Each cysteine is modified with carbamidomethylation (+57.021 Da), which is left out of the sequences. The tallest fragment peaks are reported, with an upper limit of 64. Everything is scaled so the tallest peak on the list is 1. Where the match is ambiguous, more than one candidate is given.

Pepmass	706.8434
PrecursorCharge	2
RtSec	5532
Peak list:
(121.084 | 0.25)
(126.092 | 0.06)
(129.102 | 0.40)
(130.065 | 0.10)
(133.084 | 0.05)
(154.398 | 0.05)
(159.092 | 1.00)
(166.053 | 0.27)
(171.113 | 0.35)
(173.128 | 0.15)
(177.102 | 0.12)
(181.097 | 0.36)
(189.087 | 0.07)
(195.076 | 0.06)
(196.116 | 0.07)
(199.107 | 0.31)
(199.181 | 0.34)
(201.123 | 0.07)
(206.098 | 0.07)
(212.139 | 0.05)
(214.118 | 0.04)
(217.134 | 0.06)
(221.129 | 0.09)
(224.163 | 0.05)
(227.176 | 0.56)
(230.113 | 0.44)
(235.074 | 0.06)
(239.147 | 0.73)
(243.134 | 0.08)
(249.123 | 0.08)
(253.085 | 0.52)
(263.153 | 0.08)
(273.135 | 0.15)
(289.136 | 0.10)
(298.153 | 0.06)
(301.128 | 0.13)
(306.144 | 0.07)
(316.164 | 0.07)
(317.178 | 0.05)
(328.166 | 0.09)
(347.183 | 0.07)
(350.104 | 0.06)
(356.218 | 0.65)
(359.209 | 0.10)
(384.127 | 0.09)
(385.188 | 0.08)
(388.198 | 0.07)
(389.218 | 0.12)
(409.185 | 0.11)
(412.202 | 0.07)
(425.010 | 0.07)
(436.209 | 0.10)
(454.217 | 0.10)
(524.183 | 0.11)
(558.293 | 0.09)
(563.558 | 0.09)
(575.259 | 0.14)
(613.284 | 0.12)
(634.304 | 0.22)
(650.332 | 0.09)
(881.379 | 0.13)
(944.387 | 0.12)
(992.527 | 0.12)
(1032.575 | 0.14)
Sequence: ILELPFASGTMSM(ox)
Chance of being right: 0.99
Runners-up: none found
Modified residues: oxidation on M13
Molecular formula: C62H101N13O20S2
Cleavages seen: 6 of 12
Protein match: Ovalbumin (SERPINB14, P01012)
Position in protein: 230-242
Taxon: Gallus gallus
Observed mass: 1411.672 Da
Termini: one end was not made by the enzyme
Ion assignments: 356.218 = b3+, 227.176 = b2+, 253.085 = y2+, 199.181 = a2+, 166.053 = y1+, 944.387 = y9+, 524.183 = y5-H2O+, 384.127 = y3+, 306.144 = internal-FAS, 189.087 = y2-CH4SO+, 316.164 = internal-PFA, 235.074 = y2-H2O+

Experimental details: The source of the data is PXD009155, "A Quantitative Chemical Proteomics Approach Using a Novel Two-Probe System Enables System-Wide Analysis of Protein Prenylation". The study covers Homo sapiens and Mus musculus. Digestion: trypsin. Instrument | Q Exactive.